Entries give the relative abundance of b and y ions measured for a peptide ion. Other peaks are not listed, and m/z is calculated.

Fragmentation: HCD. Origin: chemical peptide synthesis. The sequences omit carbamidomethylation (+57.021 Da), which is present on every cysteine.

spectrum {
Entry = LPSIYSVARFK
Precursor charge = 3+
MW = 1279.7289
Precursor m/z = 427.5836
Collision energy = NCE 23
211.144 , 6 b2+
298.176 , 2 b3+
435.745 , 7 y7++
492.287 , 4 y8++
521.319 , 6 y4+
535.803 , 38 y9++
584.330 , 100 y10++
620.388 , 2 y5+
661.356 , 1 b6+
707.420 , 5 y6+
870.483 , 6 y7+
}

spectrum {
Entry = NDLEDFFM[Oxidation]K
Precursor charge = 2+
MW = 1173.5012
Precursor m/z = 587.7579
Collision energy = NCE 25
147.113 , 10 y1+
230.077 , 93 b2+
294.148 , 14 y2+
343.161 , 55 b3+
441.217 , 18 y3+
472.204 , 10 b4+
473.223 , 9 y7++
530.736 , 3 y8++
587.231 , 4 b5+
588.285 , 20 y4+
703.312 , 59 y5+
734.299 , 2 b6+
832.355 , 100 y6+
945.439 , 68 y7+
1028.403 , 1 b8+
1060.466 , 10 y8+
}

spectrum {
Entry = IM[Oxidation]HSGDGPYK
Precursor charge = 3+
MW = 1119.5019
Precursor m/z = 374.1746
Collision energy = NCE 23
147.113 , 15 y1+
204.118 , 6 y3++
232.629 , 4 y4++
271.623 , 2 b5++
310.176 , 4 y2+
329.137 , 13 b6++
357.647 , 6 b7++
362.169 , 6 y7++
398.186 , 7 b3+
406.174 , 9 b8++
407.229 , 9 y3+
430.698 , 9 y8++
464.250 , 19 y4+
504.216 , 100 y9++
579.277 , 9 y5+
636.299 , 11 y6+
714.288 , 15 b7+
723.331 , 9 y7+
}

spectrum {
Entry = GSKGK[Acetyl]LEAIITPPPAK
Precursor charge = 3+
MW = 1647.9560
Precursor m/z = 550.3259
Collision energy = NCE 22
147.113 , 4 y1+
255.158 , 11 y5++
273.156 , 1 b3+
305.682 , 14 y6++
315.203 , 1 y3+
362.224 , 12 y7++
371.708 , 7 b7++
407.227 , 31 b8++
412.255 , 9 y4+
418.766 , 5 y8++
463.769 , 59 b9++
500.283 , 7 b5+
509.308 , 97 y5+
520.311 , 38 b10++
570.835 , 40 b11++
610.356 , 100 y6+
613.367 , 8 b6+
723.440 , 69 y7+
742.409 , 11 b7+
813.446 , 40 b8+
836.524 , 14 y8+
907.561 , 7 y9+
926.531 , 53 b9+
1039.615 , 9 b10+
1140.662 , 1 b11+
}

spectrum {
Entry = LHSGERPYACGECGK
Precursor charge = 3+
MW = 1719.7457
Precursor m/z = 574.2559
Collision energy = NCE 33
147.113 , 4 y1+
204.134 , 7 y2+
251.150 , 38 b2+
338.182 , 3 b3+
364.165 , 10 y3+
521.210 , 1 y9++
550.229 , 3 y5+
599.261 , 2 y10++
679.301 , 1 b12++
692.293 , 16 y12++
710.260 , 3 y6+
735.809 , 100 y13++
781.297 , 2 y7+
804.338 , 5 y14++
1041.413 , 3 y9+
}

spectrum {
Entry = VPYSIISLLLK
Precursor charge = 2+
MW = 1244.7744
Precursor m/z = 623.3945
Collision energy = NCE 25
147.113 , 9 y1+
197.128 , 14 b2+
260.197 , 5 y2+
360.192 , 4 b3+
373.281 , 6 y3+
447.224 , 4 b4+
486.365 , 3 y4+
525.334 , 3 y9++
560.308 , 3 b5+
573.397 , 9 y5+
573.860 , 100 y10++
673.392 , 3 b6+
686.481 , 10 y6+
760.424 , 2 b7+
799.565 , 5 y7+
873.508 , 2 b8+
886.597 , 20 y8+
1049.661 , 24 y9+
1146.713 , 6 y10+
}

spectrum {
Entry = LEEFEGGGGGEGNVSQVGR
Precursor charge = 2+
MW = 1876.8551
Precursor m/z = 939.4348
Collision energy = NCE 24
175.119 , 11 y1+
232.140 , 72 y2+
243.134 , 35 b2+
331.209 , 33 y3+
372.177 , 40 b3+
459.267 , 19 y4+
473.241 , 1 y9++
519.245 , 20 b4+
546.299 , 67 y5+
587.284 , 1 y13++
615.795 , 6 y14++
645.368 , 15 y6+
648.288 , 25 b5+
680.316 , 7 y15++
705.309 , 9 b6+
753.850 , 25 y16++
759.411 , 9 y7+
762.330 , 9 b7+
816.432 , 38 y8+
818.372 , 26 y17++
819.352 , 14 b8+
876.373 , 6 b9+
882.893 , 2 y18++
933.395 , 5 b10+
945.475 , 12 y9+
1002.496 , 22 y10+
1059.518 , 31 y11+
1062.438 , 11 b11+
1116.539 , 32 y12+
1119.459 , 2 b12+
1173.561 , 37 y13+
1230.582 , 100 y14+
1233.502 , 6 b13+
1332.570 , 17 b14+
1359.625 , 37 y15+
1419.602 , 4 b15+
1506.693 , 14 y16+
1547.661 , 4 b16+
1635.736 , 4 y17+
1646.729 , 11 b17+
}

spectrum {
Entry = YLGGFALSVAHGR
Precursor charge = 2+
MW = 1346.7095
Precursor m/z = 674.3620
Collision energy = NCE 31
175.119 , 9 y1+
232.140 , 15 y2+
277.155 , 31 b2+
334.176 , 8 b3+
369.199 , 17 y3+
370.214 , 5 y7++
391.198 , 7 b4+
405.733 , 5 y8++
440.236 , 28 y4+
479.267 , 5 y9++
507.778 , 7 y10++
536.288 , 36 y11++
538.266 , 4 b5+
539.305 , 19 y5+
592.830 , 19 y12++
609.303 , 9 b6+
626.337 , 69 y6+
722.387 , 4 b7+
739.421 , 47 y7+
810.458 , 56 y8+
957.526 , 15 y9+
1014.548 , 12 y10+
1071.569 , 100 y11+
1116.584 , 2 b11+
1184.653 , 5 y12+
}

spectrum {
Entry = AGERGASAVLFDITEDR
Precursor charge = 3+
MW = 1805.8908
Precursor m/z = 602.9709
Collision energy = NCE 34
175.119 , 22 y1+
290.146 , 15 y2+
350.672 , 8 b8++
400.206 , 5 b9++
419.188 , 11 y3+
448.211 , 1 y7++
456.749 , 2 b10++
471.231 , 1 b5+
520.236 , 50 y4+
542.268 , 2 b6+
629.300 , 7 b7+
633.320 , 52 y5+
700.337 , 64 b8+
748.347 , 75 y6+
799.406 , 100 b9+
895.416 , 66 y7+
912.490 , 45 b10+
1008.500 , 21 y8+
1059.558 , 2 b11+
1107.568 , 1 y9+
1174.585 , 13 b12+
}

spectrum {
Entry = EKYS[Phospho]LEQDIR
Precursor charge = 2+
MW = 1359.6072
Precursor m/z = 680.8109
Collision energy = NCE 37
175.119 , 25 y1+
258.145 , 6 b2+
288.203 , 100 y2+
403.230 , 3 y3+
421.208 , 9 b3+
531.289 , 16 y4+
660.331 , 22 y5+
773.415 , 14 y6+
940.414 , 4 y7+
}

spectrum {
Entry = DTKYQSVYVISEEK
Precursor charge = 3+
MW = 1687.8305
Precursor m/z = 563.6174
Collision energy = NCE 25
147.113 , 10 y1+
434.227 , 20 y7++
492.230 , 50 y4+
493.235 , 20 b8++
527.277 , 20 y9++
605.314 , 100 y5+
704.383 , 60 y6+
723.331 , 40 b6+
822.399 , 40 b7+
867.446 , 100 y7+
985.463 , 20 b8+
}

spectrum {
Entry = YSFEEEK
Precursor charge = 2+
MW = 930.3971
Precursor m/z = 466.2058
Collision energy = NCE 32
147.113 , 17 y1+
251.103 , 17 b2+
276.155 , 29 y2+
341.158 , 3 y5++
405.198 , 21 y3+
534.241 , 24 y4+
681.309 , 65 y5+
768.341 , 100 y6+
}

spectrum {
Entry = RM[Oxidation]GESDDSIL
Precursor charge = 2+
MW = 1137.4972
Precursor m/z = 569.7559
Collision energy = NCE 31
132.102 , 13 y1+
245.186 , 6 y2+
304.144 , 3 b2+
346.637 , 2 b6++
404.151 , 3 b7++
447.667 , 12 b8++
490.208 , 10 b4+
577.240 , 8 b5+
692.267 , 9 b6+
807.294 , 32 b7+
894.326 , 100 b8+
1007.410 , 18 b9+
}

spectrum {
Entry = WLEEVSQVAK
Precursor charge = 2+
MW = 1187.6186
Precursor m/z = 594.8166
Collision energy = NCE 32
147.113 , 13 y1+
218.150 , 12 y2+
300.171 , 23 b2+
317.218 , 15 y3+
429.213 , 5 b3+
445.277 , 5 y4+
532.309 , 31 y5+
558.256 , 5 b4+
631.377 , 28 y6+
760.420 , 31 y7+
889.463 , 100 y8+
1002.547 , 33 y9+
}